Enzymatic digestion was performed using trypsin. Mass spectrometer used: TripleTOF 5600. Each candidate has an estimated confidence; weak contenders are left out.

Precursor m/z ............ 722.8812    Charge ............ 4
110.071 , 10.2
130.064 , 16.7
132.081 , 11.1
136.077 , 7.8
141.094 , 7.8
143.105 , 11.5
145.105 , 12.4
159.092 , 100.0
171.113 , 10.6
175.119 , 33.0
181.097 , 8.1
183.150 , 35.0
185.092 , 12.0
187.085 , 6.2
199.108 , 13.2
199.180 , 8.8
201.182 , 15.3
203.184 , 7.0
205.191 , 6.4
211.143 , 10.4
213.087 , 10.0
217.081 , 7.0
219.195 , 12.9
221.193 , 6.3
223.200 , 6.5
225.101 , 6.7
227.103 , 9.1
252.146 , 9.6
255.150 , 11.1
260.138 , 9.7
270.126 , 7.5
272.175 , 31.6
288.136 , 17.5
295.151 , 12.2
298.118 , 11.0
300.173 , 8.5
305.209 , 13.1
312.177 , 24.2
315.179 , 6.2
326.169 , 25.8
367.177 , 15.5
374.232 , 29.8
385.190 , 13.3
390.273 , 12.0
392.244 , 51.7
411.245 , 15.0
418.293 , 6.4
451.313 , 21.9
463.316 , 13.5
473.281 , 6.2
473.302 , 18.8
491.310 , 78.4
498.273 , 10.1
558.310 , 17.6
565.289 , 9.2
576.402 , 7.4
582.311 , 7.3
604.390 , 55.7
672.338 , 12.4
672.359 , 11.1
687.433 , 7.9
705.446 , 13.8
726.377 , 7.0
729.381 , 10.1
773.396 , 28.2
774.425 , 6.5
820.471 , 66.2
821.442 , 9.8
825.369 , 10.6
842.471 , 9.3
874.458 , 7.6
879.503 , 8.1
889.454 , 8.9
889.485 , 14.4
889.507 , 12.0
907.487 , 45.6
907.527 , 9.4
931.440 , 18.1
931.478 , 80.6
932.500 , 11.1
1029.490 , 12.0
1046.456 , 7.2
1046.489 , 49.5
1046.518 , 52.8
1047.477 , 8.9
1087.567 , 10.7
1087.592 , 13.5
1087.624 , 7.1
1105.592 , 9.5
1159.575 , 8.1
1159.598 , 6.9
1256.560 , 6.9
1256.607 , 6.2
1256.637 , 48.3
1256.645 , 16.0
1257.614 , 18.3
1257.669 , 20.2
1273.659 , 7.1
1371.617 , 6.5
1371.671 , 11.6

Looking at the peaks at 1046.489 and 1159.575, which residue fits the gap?
Observed difference: 113.086. Matching residue: leucine or isoleucine (L/I). Residue mass: 113.084.

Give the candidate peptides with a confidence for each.
[+304.2054]-SVLTDSPTWIIDPIDGTTNFVHR
Confidence: secure

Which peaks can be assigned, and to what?
110.071 H immonium, 159.092 W immonium, 171.113 PT-CO internal, 175.119 y(1), 181.097 PT-H2O internal, 183.150 PI-CO internal, 185.092 SP internal, 199.108 PT internal, 211.143 PI internal, 213.087 DP internal, 217.081 TD internal, 260.138 TW-CO internal, 270.126 TW-H2O internal, 288.136 TW internal, 295.151 y(2)-NH3, 312.177 y(2), 326.169 IDP internal, 392.244 b(1), 411.245 y(3), 463.316 a(2), 473.302 b(2)-H2O, 491.310 b(2), 498.273 PTWI internal, 558.310 y(4), 576.402 a(3), 604.390 b(3), 672.359 y(5), 687.433 b(4)-H2O, 705.446 b(4), 726.377 PTWIID internal, 773.396 y(6), 820.471 b(5), 874.458 y(7), 879.503 a(6), 889.485 b(6)-H2O, 907.487 b(6), 931.478 y(8), 1029.490 y(9)-NH3, 1046.489 y(9), 1087.592 b(8)-H2O, 1105.592 b(8), 1159.575 y(10), 1256.637 y(11), 1273.659 b(9)-H2O, 1371.671 y(12)